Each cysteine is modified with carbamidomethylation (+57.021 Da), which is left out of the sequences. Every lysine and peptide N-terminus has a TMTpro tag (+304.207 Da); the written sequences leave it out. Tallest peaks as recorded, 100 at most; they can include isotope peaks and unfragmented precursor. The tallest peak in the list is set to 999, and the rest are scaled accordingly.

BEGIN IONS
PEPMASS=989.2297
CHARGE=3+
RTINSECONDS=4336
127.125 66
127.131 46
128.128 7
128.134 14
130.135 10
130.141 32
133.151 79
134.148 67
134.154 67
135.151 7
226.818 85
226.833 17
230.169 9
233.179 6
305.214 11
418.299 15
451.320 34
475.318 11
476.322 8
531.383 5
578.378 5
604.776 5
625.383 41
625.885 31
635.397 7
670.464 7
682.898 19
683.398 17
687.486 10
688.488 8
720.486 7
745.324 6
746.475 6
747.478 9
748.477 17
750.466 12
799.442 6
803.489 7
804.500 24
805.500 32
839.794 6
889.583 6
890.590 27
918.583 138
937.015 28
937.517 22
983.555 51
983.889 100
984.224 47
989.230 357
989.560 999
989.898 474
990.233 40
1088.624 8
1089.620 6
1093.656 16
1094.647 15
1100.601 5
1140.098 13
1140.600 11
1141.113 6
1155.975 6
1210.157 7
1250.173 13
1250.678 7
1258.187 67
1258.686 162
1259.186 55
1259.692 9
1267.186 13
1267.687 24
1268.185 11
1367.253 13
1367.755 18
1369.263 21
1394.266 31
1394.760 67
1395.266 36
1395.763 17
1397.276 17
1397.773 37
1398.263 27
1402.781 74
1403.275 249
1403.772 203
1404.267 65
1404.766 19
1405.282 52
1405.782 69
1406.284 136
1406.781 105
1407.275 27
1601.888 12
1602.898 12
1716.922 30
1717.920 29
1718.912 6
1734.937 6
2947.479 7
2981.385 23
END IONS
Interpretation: IIRPSANYVGPEDRPFVALDK
Est. probability: 90%
Calculated mass: 2964.6682 Da | Matched intensity: 63% | Precursor neutral mass: 2964.667 Da | Residues whose order the peaks leave open: P4-E12, P15-V17, A18-D20
Peak identities: 989.560 prec+++ 13C, 989.898 prec+++ 13C2, 989.230 prec+++, 1258.686 b20++ 13C, 983.889 prec-NH3+++ 13C, 133.151 reporter, 134.148 reporter, 134.154 reporter, 1258.187 b20++, 127.125 reporter, 1259.186 b20++ 13C2, 983.555 prec-NH3+++, 984.224 prec-NH3+++ 13C2, 127.131 reporter, 625.383 y8++, 990.233 prec+++ 13C3, 451.320 y1+, 130.141 reporter, 625.885 y8++ 13C, 1716.922 b13+, 1717.920 b13+ 13C, 937.015 b14++, 937.517 b14++ 13C, 682.898 y9++, 683.398 y9++ 13C, 1093.656 y7+, 418.299 b1+, 128.134 reporter, 1140.098 y18++, 750.466 y4+, 1601.888 b12+, 1602.898 b12+ 13C, 1140.600 y18++ 13C, 305.214 whole tag, 130.135 reporter, 687.486 b3+, 1259.692 b20++ 13C3, 688.488 b3+ 13C, 135.151 reporter, 128.128 reporter, 670.464 b3-NH3+, 1718.912 b13+ 13C2, 531.383 b2+

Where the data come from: Enzyme used for proteolysis: trypsin. Analysis was carried out on Orbitrap Fusion Lumos.